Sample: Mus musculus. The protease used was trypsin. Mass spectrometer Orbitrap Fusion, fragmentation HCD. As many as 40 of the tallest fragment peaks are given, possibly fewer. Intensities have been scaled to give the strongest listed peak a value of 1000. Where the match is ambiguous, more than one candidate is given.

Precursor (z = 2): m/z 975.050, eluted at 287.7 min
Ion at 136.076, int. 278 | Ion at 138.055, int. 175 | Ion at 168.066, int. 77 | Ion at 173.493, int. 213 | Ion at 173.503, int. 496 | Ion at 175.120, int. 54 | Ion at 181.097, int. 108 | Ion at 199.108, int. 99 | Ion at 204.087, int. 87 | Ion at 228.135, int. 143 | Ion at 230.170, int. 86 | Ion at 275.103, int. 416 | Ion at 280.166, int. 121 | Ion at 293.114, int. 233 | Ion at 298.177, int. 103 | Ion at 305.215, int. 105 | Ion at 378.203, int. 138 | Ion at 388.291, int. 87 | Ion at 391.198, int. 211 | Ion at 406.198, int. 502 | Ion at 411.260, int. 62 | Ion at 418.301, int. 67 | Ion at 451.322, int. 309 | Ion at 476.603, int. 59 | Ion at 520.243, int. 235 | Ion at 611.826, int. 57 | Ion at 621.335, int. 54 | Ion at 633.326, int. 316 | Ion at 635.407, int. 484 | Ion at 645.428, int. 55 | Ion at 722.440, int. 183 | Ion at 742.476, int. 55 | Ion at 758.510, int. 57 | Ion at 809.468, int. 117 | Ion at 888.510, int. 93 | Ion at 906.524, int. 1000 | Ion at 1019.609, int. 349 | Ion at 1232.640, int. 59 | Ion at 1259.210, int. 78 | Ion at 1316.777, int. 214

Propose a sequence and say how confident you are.
  [Acetyl]-SYINLPTVLPSSPSK[TMTpro], 99%

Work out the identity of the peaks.
451.322 → y1
635.407 → y3
722.440 → y4
809.468 → y5
906.524 → y6
1019.609 → y7
1316.777 → y10
293.114 → b2
406.198 → b3
520.243 → b4
633.326 → b5
888.510 → y6-H2O
275.103 → b2-H2O
378.203 → a3
181.097 → internal PT-H2O
199.108 → internal PT
228.135 → internal IN
280.166 → internal PTV-H2O
298.177 → internal PTV
391.198 → internal YIN
411.260 → internal LPTV
136.076 → imm. Y
305.215 → whole tag